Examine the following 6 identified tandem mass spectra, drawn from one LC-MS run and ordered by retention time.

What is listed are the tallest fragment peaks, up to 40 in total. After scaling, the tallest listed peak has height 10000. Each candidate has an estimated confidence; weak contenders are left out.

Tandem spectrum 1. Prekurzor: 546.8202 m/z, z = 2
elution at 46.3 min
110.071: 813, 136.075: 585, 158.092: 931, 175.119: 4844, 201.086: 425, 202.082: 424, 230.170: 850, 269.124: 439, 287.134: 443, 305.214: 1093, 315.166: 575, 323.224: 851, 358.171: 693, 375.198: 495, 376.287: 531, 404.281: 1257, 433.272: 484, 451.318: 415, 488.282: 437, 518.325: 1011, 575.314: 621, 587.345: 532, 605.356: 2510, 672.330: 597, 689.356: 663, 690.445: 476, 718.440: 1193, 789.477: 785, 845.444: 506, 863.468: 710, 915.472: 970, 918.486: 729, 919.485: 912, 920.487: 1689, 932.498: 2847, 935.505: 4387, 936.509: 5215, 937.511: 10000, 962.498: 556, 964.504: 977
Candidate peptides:
- (tmtpro)-VNSLAER: 0.99
Theoretical neutral mass: 1091.6260 Da | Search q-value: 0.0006 | Order not fixed by the main ion series: none
Ions assigned: 158.092 -> y1-17; 175.119 -> y1; 287.134 -> y2-17; 305.214 -> cleaved tag; 315.166 -> internal-NSL; 358.171 -> y3-17; 375.198 -> y3; 376.287 -> a1; 404.281 -> b1; 488.282 -> y4; 518.325 -> b2; 575.314 -> y5; 587.345 -> b3-18; 605.356 -> b3; 672.330 -> y6-17; 689.356 -> y6; 690.445 -> a4; 718.440 -> b4; 789.477 -> b5

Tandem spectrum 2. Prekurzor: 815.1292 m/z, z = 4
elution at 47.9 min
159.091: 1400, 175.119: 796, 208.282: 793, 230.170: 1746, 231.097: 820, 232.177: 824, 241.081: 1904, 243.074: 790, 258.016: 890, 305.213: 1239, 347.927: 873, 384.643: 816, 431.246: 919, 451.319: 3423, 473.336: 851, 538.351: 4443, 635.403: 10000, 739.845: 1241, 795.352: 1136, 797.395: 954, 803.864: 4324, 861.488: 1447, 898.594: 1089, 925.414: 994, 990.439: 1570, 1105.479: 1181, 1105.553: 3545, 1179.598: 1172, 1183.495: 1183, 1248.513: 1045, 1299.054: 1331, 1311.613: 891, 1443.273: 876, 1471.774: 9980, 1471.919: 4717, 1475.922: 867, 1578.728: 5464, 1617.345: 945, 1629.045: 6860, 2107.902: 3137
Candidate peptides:
- (tmtpro)-RREDEDEENEWGEEEEEQPSK(tmtpro): 0.90
Theoretical neutral mass: 3256.4889 Da | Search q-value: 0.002 | Order not fixed by the main ion series: R1-D4, E5-D6, E7-E10, W11-G12, E17-Q18
Ions assigned: 159.091 -> W immonium; 305.213 -> cleaved tag; 431.246 -> b4^2; 451.319 -> y1; 538.351 -> y2; 635.403 -> y3; 795.352 -> b10-17^2; 803.864 -> b10^2; 861.488 -> b4; 925.414 -> b12^2; 1105.553 -> b6; 1183.495 -> b16^2; 2107.902 -> b14

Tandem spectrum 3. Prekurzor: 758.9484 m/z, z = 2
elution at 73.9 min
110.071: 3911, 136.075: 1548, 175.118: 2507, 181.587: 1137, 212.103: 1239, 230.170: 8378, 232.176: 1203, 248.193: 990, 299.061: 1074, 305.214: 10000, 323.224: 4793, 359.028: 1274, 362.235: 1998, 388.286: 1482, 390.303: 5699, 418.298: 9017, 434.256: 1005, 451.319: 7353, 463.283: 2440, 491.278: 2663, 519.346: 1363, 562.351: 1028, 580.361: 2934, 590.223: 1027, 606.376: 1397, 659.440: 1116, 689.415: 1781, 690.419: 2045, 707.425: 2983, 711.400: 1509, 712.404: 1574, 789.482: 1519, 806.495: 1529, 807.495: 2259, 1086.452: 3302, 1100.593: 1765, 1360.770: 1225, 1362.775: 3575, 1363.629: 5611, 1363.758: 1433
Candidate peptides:
- (tmtpro)-LTSTVMEK(tmtpro): 0.99
Theoretical neutral mass: 1515.8828 Da | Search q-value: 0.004 | Order not fixed by the main ion series: none
Ions assigned: 305.214 -> cleaved tag; 390.303 -> a1; 418.298 -> b1; 451.319 -> y1; 519.346 -> b2; 562.351 -> y2-18; 580.361 -> y2; 606.376 -> b3; 689.415 -> b4-18; 707.425 -> b4; 711.400 -> y3; 806.495 -> b5

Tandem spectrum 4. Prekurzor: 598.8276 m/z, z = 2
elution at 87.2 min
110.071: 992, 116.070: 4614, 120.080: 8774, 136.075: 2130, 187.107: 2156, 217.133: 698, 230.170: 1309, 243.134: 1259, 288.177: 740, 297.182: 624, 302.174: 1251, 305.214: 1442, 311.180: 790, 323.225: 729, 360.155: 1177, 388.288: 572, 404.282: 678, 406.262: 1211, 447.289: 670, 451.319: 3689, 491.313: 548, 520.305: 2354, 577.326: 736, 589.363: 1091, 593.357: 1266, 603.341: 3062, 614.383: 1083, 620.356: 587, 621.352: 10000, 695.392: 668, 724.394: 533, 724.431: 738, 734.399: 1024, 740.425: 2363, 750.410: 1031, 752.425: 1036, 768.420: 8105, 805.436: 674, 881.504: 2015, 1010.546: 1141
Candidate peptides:
- (tmtpro)-TNTFLEAP: 0.99
Theoretical neutral mass: 1195.6409 Da | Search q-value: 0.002 | Order not fixed by the main ion series: none
Ions assigned: 116.070 -> y1; 120.080 -> F immonium; 187.107 -> y2; 243.134 -> internal-LE; 305.214 -> cleaved tag; 406.262 -> b1; 520.305 -> b2; 593.357 -> a3; 603.341 -> b3-18; 621.352 -> b3; 740.425 -> a4; 750.410 -> b4-18; 768.420 -> b4; 881.504 -> b5; 1010.546 -> b6

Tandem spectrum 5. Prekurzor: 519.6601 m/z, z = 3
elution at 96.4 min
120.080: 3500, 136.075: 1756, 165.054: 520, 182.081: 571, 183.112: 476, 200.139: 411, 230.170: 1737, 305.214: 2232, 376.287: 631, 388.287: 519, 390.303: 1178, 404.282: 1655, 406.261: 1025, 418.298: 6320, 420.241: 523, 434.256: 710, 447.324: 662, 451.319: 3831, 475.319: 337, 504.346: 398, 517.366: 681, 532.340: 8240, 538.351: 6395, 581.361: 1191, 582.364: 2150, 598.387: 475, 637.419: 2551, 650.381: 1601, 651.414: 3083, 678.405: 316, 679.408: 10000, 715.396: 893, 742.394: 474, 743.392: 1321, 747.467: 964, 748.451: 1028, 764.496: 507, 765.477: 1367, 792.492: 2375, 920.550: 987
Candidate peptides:
- (tmtpro)-LNFIQVSK(tmtpro): 0.99
Theoretical neutral mass: 1555.9583 Da | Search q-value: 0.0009 | Order not fixed by the main ion series: none
Ions assigned: 120.080 -> F immonium; 305.214 -> cleaved tag; 390.303 -> a1; 418.298 -> b1; 451.319 -> y1; 504.346 -> a2; 532.340 -> b2; 538.351 -> y2; 637.419 -> y3; 651.414 -> a3; 679.408 -> b3; 747.467 -> y4-18; 748.451 -> y4-17; 764.496 -> a4; 765.477 -> y4; 792.492 -> b4; 920.550 -> b5

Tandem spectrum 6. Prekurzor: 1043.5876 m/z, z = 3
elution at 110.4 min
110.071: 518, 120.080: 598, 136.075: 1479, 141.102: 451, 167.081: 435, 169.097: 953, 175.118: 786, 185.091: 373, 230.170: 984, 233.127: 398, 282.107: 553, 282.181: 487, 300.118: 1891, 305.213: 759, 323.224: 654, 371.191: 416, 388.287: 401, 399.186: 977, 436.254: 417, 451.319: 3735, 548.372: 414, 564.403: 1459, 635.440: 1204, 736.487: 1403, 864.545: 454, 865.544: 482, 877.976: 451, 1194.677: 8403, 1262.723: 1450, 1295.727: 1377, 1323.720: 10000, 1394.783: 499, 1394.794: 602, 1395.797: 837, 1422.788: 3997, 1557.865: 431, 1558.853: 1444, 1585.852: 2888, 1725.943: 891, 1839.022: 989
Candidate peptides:
- (tmtpro)-RLLSSAFDEVYPALPSDVQTAIK(tmtpro): 0.90
Theoretical neutral mass: 3127.7414 Da | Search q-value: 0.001 | Order not fixed by the main ion series: R1-D8, P12-L14, P15-V18
Ions assigned: 120.080 -> F immonium; 136.075 -> Y immonium; 141.102 -> internal-PA-28; 167.081 -> internal-PS-18; 169.097 -> internal-PA; 185.091 -> internal-PS; 282.107 -> internal-PSD-18; 282.181 -> internal-PAL; 300.118 -> internal-PSD; 305.213 -> cleaved tag; 399.186 -> internal-PSDV; 451.319 -> y1; 564.403 -> y2; 635.440 -> y3; 736.487 -> y4; 864.545 -> y5; 865.544 -> y5 13C; 1194.677 -> b8; 1262.723 -> y9; 1295.727 -> a9; 1323.720 -> b9; 1394.794 -> a10; 1395.797 -> a10 13C; 1422.788 -> b10; 1557.865 -> a11; 1585.852 -> b11

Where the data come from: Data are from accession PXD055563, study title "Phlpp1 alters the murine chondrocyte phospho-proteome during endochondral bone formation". Sampled organism(s): Mus musculus. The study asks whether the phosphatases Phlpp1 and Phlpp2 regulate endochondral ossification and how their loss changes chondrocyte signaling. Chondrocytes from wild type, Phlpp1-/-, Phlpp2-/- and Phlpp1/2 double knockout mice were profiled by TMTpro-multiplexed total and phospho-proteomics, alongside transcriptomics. Sample details: material: chondrocytes; extract: total protein (unenriched); fraction: 12. Cleavage enzyme: trypsin. The instrument was Orbitrap Fusion Lumos.